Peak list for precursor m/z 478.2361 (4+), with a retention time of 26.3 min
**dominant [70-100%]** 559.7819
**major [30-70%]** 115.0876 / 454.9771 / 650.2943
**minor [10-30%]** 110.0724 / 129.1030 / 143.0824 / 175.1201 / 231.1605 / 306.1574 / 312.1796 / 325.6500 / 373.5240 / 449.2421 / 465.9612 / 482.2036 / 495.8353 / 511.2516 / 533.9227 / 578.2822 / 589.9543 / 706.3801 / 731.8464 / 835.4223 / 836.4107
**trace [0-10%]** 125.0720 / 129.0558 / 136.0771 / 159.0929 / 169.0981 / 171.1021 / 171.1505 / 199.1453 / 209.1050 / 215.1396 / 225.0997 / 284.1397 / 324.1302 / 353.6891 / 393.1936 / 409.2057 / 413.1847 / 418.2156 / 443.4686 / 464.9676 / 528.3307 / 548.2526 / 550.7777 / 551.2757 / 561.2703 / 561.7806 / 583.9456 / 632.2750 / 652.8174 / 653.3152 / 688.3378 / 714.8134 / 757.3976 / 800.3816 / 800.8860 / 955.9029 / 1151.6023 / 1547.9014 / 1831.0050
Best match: AAPAHSAADPWEKEHHR, 99%
PTMs: none
Formula: C83H120N28O25
Theoretical neutral mass: 1908.8979 Da
Precursor error: +9.1 ppm
Bonds covered: 13 of 16
Taxon: Homo sapiens
Measured neutral mass: 1908.915 Da
Stretches of unproven order: P3-A4, A8-D9
Peak labels: y1 (175.12), y2 (312.18), y3 (449.24), y4 (578.28), y5 (706.38), y5++ (353.69), y6 (835.42), y6++ (418.22), y7++ (511.25), y8++ (559.78), y8+++ (373.52), y10++ (652.82), y11++ (688.34), y12++ (731.85), y13++ (800.38), y13+++ (533.92), y15+++ (589.95), b2 (143.08), y6-H2O++ (409.21), y8-H2O++ (550.78), y8-NH3++ (551.28), b2-H2O (125.07), a2 (115.09), internal-AP (169.10), internal-AH (209.11), internal-HS (225.10), internal-PW (284.14), internal-PAH (306.16), internal-PAHS (393.19), internal-PWE (413.18), immonium H (110.07), immonium W (159.09), y10++ M+1 (653.32), y13++ M+1 (800.89)

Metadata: In terms of species, the sample is from Homo sapiens. For these spectra the fragmentation method was HCD.